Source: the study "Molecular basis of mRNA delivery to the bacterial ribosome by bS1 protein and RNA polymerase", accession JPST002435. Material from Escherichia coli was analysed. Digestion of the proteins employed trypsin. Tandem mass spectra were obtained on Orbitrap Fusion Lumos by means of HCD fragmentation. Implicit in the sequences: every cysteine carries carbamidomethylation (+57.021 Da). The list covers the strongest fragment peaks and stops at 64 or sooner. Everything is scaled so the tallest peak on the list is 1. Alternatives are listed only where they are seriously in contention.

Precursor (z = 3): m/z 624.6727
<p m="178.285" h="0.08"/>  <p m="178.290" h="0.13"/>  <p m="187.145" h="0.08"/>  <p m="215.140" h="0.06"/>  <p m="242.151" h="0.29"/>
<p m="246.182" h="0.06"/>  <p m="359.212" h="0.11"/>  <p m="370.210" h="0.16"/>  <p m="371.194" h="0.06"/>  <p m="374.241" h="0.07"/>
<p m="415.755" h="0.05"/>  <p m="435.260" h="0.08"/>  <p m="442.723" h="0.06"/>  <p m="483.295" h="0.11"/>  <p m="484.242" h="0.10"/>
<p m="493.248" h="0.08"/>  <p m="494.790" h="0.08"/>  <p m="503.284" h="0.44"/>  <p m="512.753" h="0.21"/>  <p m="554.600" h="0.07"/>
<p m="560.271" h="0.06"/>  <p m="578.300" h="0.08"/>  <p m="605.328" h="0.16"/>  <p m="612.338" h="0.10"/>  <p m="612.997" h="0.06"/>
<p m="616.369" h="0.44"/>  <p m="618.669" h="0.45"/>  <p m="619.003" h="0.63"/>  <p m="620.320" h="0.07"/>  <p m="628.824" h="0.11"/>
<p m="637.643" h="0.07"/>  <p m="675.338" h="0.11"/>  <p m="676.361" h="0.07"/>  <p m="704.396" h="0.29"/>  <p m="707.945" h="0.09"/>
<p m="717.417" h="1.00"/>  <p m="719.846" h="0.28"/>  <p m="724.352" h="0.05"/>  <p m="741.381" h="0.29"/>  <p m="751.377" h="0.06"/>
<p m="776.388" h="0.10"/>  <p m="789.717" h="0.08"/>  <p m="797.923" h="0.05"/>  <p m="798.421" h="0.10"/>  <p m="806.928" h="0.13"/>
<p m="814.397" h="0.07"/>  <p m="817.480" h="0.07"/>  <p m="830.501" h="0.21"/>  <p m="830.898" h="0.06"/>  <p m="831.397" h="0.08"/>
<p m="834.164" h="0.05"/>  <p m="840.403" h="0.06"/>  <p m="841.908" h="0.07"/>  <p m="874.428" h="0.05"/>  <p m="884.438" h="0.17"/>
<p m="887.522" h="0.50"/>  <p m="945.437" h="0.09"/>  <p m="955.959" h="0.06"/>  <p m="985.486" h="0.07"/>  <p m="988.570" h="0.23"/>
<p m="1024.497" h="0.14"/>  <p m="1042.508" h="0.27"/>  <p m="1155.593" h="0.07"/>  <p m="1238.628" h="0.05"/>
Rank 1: LQQIEEE[Methyl]TGLTIEQVK 0.90
Mods: methylation on E7 | Chemical formula: C81H138N20O30 | Share of listed intensity explained: 67% | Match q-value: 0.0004 | From protein: RNA polymerase sigma factor RpoD (rpoD, P00579) | Position in protein: 344-359 | Protein's organism: Escherichia coli | Measured neutral mass: 1870.996 Da | Stretches of unproven order: L1-Q2, V15-K16
Fragment annotation: 187.145 internal-LT-CO, 215.140 internal-LT, 242.151 b2, 246.182 y2, 359.212 y6++, 370.210 b3, 371.194 internal-QIE, 374.241 y3, 415.755 y7++, 435.260 y8-H2O++, 483.295 b4, 494.790 y9++, 503.284 y4, 612.338 b5, 616.369 y5, 618.669 precursor-H2O+++, 619.003 precursor-NH3+++, 717.417 y6, 724.352 b6-NH3, 741.381 b6, 806.928 y14-H2O++, 830.501 y7, 884.438 b7, 887.522 y8, 985.486 b8, 988.570 y9, 1024.497 b9-H2O, 1042.508 b9, 1155.593 b10, 1238.628 b11-H2O